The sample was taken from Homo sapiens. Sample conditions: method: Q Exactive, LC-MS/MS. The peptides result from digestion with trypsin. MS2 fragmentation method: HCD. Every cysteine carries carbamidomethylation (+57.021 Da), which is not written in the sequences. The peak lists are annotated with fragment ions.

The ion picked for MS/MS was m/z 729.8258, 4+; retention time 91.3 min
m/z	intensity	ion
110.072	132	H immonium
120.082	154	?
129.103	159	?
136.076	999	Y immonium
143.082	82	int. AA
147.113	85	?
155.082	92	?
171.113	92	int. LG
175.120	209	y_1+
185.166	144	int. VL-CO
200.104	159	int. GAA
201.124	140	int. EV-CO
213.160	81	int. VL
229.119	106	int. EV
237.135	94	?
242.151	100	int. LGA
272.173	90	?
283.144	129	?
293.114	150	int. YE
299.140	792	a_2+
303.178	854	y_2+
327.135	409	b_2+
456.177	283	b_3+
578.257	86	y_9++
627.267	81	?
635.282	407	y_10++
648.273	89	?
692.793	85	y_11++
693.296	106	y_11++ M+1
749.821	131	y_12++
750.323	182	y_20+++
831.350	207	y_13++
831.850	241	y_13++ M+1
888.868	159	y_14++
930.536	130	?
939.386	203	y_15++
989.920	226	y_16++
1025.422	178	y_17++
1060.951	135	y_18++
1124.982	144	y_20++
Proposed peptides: {"YYEVLGAAATTDYNN[+0.9840]NHEGREEDQR": "80%", "YYEVLGAAATTDYNNN[+0.9840]HEGREEDQR": "10%", "YYEVLGAAATTDYN[+0.9840]NNHEGREEDQR": "5%"}
Precursor neutral mass: 2915.274 Da